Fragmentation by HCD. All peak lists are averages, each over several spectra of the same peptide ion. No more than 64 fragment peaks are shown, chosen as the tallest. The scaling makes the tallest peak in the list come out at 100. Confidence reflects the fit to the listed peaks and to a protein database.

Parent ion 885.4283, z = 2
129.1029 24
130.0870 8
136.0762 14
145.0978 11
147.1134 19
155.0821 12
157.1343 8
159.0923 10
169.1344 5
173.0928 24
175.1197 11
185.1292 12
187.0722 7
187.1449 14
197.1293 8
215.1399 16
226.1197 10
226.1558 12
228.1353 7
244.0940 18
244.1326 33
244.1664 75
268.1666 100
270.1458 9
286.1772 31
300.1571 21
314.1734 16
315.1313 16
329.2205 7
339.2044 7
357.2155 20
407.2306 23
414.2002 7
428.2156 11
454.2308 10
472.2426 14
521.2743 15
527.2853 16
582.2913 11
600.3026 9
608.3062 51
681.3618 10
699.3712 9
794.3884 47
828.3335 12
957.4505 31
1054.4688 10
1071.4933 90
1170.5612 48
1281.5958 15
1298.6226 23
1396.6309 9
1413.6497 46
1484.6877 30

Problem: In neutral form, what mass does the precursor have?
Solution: 1768.842 Da. Working: subtract the proton mass 1.00728 from the m/z, then multiply by 2.

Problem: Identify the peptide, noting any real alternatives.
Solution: ATLADQVNYWSNYPK
Conf.: 0.99

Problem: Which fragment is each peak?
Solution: 129.1029 = y1-H2O; 130.0870 = y1-NH3; 136.0762 = immonium Y; 145.0978 = a2; 147.1134 = y1; 155.0821 = b2-H2O; 157.1343 = internal LA-CO; 159.0923 = immonium W; 173.0928 = b2; 185.1292 = internal LA; 187.0722 = internal AD; 187.1449 = internal TL-CO; 197.1293 = internal TL-H2O; 215.1399 = internal TL; 226.1558 = y2-H2O; 228.1353 = internal QV; 244.0940 = internal DQ; 244.1664 = y2; 268.1666 = b3-H2O; 286.1772 = b3; 300.1571 = internal LAD; 315.1313 = internal ADQ; 329.2205 = a4; 339.2044 = b4-H2O; 357.2155 = b4; 407.2306 = y3; 414.2002 = internal ADQV; 428.2156 = internal LADQ; 454.2308 = b5-H2O; 472.2426 = b5; 521.2743 = y4; 582.2913 = b6-H2O; 600.3026 = b6; 608.3062 = y5; 681.3618 = b7-H2O; 699.3712 = b7; 794.3884 = y6; 957.4505 = y7; 1054.4688 = y8-NH3; 1071.4933 = y8; 1170.5612 = y9; 1281.5958 = y10-NH3; 1298.6226 = y10; 1396.6309 = y11-NH3; 1413.6497 = y11; 1484.6877 = y12

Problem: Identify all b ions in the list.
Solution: b2, b3, b4, b5, b6 and b7.

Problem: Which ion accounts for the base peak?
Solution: The identity of the m/z 268.1666 peak is b3-H2O: the first 3 residues (ATL), charge 1+ after loss of water.